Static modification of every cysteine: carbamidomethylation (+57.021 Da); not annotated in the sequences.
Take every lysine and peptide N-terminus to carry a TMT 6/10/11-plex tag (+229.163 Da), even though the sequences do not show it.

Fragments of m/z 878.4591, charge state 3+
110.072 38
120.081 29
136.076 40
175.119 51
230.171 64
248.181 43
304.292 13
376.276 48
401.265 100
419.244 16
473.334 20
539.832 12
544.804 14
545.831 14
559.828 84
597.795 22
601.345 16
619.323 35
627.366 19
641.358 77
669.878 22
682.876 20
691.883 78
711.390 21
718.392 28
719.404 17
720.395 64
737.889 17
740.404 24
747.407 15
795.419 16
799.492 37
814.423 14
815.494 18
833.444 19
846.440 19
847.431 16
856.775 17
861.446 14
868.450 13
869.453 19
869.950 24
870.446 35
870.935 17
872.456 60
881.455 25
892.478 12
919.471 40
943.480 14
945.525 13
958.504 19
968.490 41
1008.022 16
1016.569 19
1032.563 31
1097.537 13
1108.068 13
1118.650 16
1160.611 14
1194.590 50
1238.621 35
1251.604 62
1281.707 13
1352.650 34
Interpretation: VKDSTEYTGPESYVAEMIR, probability 99%
Elemental formula: C110[13C]8H187N25[15N]2O38S
Precursor mass error: +3.6 ppm
Intensity explained: 57%
Backbone bonds with an ion: 12 of 18
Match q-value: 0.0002
Species: Rattus norvegicus
Observed mass: 2632.355 Da
Peak identities: b3(2+) at 401.265 | b6(2+) at 559.828 | b8(2+) at 691.883 | b7(2+) at 641.358 | cleaved tag at 230.171 | b9(2+) at 720.395 | y11 at 1251.604 | parent-18(3+) at 872.456 | y1 at 175.119 | y10 at 1194.590 | y8 at 968.490 | Y immonium at 136.076 | y5 at 619.323 | y12 at 1352.650 | y6 at 718.392 | y7 at 881.455 | y10(2+) at 597.795 | b9-18(2+) at 711.390 | b8-18(2+) at 682.876 | b11(2+) at 833.444 | b14(2+) at 1008.022 | b6 at 1118.650 | y3 at 419.244 | y9 at 1097.537 | b12-17(2+) at 868.450 | b7 at 1281.707 | b16(2+) at 1108.068

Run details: Species sampled: Rattus norvegicus. Conditions of this sample: material: adenohypophysis; multiplexed conditions: negative control and GnRH (gonadorelin) treated. Proteolytic enzyme: trypsin. The measurements used Q Exactive HF as the mass spectrometer and HCD for fragmentation.